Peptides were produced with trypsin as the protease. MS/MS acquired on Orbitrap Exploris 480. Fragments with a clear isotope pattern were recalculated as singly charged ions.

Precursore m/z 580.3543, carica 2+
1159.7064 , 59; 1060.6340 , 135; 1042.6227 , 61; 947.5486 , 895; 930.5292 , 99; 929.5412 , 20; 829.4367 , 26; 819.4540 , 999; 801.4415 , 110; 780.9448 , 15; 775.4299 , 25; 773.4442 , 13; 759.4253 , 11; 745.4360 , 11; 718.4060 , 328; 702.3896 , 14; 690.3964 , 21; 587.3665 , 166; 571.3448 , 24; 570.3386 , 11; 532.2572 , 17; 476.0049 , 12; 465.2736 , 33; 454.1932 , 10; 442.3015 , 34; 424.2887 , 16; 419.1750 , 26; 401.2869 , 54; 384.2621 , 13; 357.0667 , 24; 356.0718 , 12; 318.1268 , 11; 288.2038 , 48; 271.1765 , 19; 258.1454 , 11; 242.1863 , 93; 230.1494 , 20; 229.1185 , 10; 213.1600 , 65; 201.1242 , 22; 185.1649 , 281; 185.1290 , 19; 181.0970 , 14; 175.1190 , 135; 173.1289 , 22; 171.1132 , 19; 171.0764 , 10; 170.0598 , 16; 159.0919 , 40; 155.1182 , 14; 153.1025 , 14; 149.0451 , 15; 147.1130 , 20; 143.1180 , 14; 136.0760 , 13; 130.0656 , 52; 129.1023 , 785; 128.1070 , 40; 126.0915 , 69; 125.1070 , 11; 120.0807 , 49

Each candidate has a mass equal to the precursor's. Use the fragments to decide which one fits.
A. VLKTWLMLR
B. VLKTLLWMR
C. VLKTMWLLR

C

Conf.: almost certain
Labelled peaks: 159.0919 = imm. W, 175.1190 = y1, 185.1649 = a2, 213.1600 = b2, 230.1494 = int. KT, 242.1863 = int. LK, 271.1765 = y2-NH3, 288.2038 = y2, 318.1268 = int. MW, 384.2621 = y3-NH3, 401.2869 = y3, 419.1750 = int. TMW, 424.2887 = b4-H2O, 442.3015 = b4, 465.2736 = y7-H2O^2, 532.2572 = int. TMWL, 570.3386 = y4-NH3, 571.3448 = parent-H2O^2, 587.3665 = y4, 718.4060 = y5, 759.4253 = b6, 801.4415 = y6-H2O, 819.4540 = y6, 929.5412 = y7-H2O, 930.5292 = y7-NH3, 947.5486 = y7, 1042.6227 = y8-H2O, 1060.6340 = y8, 1159.7064 = parent